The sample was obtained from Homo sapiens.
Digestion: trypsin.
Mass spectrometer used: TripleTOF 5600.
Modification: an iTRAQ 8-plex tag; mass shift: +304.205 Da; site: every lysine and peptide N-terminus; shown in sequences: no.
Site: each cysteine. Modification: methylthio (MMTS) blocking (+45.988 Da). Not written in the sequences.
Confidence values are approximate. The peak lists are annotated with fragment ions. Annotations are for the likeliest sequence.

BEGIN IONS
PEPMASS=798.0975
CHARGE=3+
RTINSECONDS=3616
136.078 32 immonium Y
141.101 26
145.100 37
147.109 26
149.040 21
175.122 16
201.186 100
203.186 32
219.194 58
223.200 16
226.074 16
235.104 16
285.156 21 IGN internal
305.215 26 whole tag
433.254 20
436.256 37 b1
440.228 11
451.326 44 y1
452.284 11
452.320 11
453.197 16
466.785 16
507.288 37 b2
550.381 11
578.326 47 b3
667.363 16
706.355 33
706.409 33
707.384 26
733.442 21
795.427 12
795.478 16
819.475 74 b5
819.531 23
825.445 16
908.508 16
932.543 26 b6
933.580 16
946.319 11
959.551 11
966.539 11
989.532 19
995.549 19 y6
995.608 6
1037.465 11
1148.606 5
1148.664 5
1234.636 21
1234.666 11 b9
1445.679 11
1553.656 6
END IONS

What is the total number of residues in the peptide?
It contains 16 residues.

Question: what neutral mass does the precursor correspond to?
2391.271 Da, from (m/z − 1.00728) × 3.

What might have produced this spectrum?
MAAQIIGNMYSLTDQK (99%)